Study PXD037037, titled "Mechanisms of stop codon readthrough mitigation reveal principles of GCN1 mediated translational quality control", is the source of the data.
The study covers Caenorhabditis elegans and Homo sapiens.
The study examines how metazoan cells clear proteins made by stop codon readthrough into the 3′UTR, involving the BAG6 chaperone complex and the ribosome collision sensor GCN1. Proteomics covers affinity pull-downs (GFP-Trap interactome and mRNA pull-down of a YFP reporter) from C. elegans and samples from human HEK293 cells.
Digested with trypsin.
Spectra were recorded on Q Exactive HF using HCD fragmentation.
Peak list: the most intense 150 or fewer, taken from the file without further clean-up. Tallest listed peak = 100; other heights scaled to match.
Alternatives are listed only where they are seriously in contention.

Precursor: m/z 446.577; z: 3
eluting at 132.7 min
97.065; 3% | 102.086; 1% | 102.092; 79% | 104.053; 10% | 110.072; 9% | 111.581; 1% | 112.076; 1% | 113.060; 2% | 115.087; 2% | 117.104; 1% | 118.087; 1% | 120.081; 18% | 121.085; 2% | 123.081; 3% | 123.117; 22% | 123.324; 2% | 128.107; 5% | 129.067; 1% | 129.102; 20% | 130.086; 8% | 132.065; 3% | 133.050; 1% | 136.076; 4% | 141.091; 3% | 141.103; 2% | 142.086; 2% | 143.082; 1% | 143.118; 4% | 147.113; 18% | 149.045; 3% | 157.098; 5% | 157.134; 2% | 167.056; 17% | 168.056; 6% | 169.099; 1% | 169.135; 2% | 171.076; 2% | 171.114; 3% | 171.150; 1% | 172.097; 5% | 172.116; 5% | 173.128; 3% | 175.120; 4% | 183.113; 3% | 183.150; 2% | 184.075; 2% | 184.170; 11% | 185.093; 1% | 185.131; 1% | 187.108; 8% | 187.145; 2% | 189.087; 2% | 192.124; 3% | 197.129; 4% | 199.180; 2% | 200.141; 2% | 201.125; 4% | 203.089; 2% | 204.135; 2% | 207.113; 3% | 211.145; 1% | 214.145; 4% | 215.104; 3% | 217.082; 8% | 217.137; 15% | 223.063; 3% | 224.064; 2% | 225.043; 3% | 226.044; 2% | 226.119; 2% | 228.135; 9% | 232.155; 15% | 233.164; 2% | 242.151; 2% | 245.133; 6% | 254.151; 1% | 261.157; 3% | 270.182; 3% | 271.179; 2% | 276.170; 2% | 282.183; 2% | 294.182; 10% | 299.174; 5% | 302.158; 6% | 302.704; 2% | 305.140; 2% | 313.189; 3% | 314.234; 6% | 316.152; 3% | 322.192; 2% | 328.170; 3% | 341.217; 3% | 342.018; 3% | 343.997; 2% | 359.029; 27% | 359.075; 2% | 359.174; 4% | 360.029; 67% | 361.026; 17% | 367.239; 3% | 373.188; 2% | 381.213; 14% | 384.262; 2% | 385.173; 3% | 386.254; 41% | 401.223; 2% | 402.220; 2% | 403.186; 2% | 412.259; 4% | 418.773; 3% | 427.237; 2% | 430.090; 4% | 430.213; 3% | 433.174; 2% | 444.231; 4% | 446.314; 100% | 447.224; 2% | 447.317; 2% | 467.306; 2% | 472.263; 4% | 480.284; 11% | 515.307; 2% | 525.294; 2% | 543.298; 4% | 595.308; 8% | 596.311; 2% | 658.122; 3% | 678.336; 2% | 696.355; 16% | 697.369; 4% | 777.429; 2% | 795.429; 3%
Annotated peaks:
mz,ion
147.113,y1 +K
294.182,y2 +F
381.213,y3 +S
480.284,y4 +V
595.308,y5 +D
696.355,y6 +T
795.429,y7 +V
245.133,b2 +ML
302.158,b3 +G
401.223,b4 +V
472.263,b5 +A
543.298,b6 +A
129.102,y1-H2O
130.086,y1-NH3
276.170,y2-H2O
525.294,b6-H2O
217.137,a2
515.307,a6
228.135,int. GVA
242.151,int. VAA
270.182,int. LGV
299.174,int. GVAA
316.152,int. VTD
341.217,int. LGVA
403.186,int. TDVS
104.053,imm(M)
120.081,imm(F)
121.085,imm(F) 13C
596.311,y5 13C
Ranking:
1. MLGVAAVTDVSFK, 0.99
Calculated monoisotopic mass: 1336.7061 Da; Source protein: Large ribosomal subunit protein uL10 (rplp-0, Q93572); Protein positions: 248-260; Taxon: Caenorhabditis elegans